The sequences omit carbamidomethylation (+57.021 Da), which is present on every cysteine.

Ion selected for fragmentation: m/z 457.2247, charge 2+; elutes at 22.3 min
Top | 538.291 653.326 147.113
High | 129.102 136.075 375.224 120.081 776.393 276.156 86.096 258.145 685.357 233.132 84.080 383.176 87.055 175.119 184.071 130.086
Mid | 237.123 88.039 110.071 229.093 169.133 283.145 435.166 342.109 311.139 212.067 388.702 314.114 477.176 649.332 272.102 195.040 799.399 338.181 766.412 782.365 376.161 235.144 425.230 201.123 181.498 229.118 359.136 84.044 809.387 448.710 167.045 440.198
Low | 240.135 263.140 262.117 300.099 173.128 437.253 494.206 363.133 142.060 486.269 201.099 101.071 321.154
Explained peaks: 147.113 y1, 276.156 y2, 375.224 y3, 538.291 y4, 685.357 y5, 799.399 y6, 229.093 b2, 376.161 b3, 129.102 y1-H2O, 130.086 y1-NH3, 258.145 y2-H2O, 782.365 y6-NH3, 212.067 b2-NH3, 359.136 b3-NH3, 87.055 a1, 201.099 a2, 448.710 parent-NH3^2+, 201.123 internal VE-CO, 229.118 internal VE, 235.144 internal YV-CO, 262.117 internal NF, 263.140 internal YV, 283.145 internal FY-CO, 311.139 internal FY, 84.044 imm. E-H2O, 84.080 imm. K-NH3, 120.081 imm. F, 136.075 imm. Y
Candidate: NNFYVEK, probability 0.99
Modifications: none; Formula: C42H60N10O13; Precursor error: +0.8 ppm; Cleavages seen: 6 of 6; Species: Toxoplasma gondii; Residues whose order the peaks leave open: none

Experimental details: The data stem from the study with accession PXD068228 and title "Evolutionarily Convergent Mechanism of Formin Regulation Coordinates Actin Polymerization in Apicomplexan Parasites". The biological material was derived from Toxoplasma gondii ME49. Experimental condition: strain: ME49; extract: in-gel tryptic digest. The proteins underwent trypsin digestion. The data come from Orbitrap Eclipse.